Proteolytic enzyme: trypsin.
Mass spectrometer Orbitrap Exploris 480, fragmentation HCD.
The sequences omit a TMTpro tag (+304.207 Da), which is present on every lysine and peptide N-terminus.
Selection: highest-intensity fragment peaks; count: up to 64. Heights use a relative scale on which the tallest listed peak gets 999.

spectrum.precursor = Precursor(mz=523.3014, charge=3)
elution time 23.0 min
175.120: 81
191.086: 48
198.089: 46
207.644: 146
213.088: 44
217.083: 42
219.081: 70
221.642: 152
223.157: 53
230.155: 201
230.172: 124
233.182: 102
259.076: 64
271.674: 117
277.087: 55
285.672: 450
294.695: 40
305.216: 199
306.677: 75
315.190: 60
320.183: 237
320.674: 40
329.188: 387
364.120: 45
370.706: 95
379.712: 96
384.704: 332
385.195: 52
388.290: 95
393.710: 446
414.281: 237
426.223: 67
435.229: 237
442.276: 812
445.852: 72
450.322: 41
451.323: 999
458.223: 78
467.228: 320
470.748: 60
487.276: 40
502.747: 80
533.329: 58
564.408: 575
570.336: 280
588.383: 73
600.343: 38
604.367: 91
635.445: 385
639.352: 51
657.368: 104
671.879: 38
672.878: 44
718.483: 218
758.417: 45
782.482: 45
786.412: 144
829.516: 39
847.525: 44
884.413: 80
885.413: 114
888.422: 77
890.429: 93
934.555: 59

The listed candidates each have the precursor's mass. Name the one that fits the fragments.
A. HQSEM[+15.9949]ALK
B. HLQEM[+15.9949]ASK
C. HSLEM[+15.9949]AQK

The answer is A.

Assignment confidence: confident, 99%
Ion assignments: internal M[+15.9949]A-CO (191.086), internal SE (217.083), internal M[+15.9949]A (219.081), b1^2+ (221.642), internal EM[+15.9949]-H2O (259.076), internal EM[+15.9949] (277.087), b2^2+ (285.672), intact tag (305.216), b3-H2O^2+ (320.183), b3-NH3^2+ (320.674), b3^2+ (329.188), internal SEM[+15.9949] (364.120), b4-H2O^2+ (384.704), b4-NH3^2+ (385.195), b4^2+ (393.710), a1 (414.281), b1 (442.276), y1 (451.323), b5-H2O^2+ (458.223), b5^2+ (467.228), b6^2+ (502.747), y2 (564.408), b2 (570.336), y3 (635.445), b3-H2O (639.352), b3 (657.368), y4-CH4SO (718.483), a4 (758.417), y4 (782.482), b4 (786.412), y5-CH4SO (847.525), y6-CH4SO (934.555)